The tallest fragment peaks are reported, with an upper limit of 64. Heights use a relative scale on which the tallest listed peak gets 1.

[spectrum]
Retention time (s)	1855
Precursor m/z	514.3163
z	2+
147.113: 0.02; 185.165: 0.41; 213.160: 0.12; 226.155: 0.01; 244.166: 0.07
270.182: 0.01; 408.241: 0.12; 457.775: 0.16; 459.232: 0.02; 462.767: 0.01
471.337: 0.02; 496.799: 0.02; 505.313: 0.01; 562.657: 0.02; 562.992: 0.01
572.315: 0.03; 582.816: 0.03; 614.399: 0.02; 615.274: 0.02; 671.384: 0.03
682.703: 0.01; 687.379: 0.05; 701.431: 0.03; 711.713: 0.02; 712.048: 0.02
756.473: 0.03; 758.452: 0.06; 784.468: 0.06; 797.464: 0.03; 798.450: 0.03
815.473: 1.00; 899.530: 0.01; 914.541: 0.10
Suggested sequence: LVGGSTRIPK
Confidence: 99%
Other contenders: none
PTMs: none
Elemental formula: C45H82N14O13
Backbone bonds with an ion: 8 of 9
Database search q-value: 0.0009
Measured neutral mass: 1026.618 Da
Matched peaks:
| m/z | ion |
|---|---|
| 147.113 | y1 |
| 185.165 | a2 |
| 213.160 | b2 |
| 226.155 | y2-H2O |
| 244.166 | y2 |
| 270.182 | b3 |
| 408.241 | y8²⁺ |
| 457.775 | y9²⁺ |
| 505.313 | precursor-H2O²⁺ |
| 614.399 | y5 |
| 671.384 | b7 |
| 701.431 | y6 |
| 756.473 | a8 |
| 758.452 | y7 |
| 784.468 | b8 |
| 797.464 | y8-H2O |
| 798.450 | y8-NH3 |
| 815.473 | y8 |
| 914.541 | y9 |

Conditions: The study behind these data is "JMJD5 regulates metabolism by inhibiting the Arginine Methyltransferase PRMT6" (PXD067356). The study covers Homo sapiens and Mus musculus. Sample conditions: genotype: JMJD5 catalytically dead mutant. Digest: trypsin. The instrument was Orbitrap Fusion Lumos, and the fragmentation method was HCD.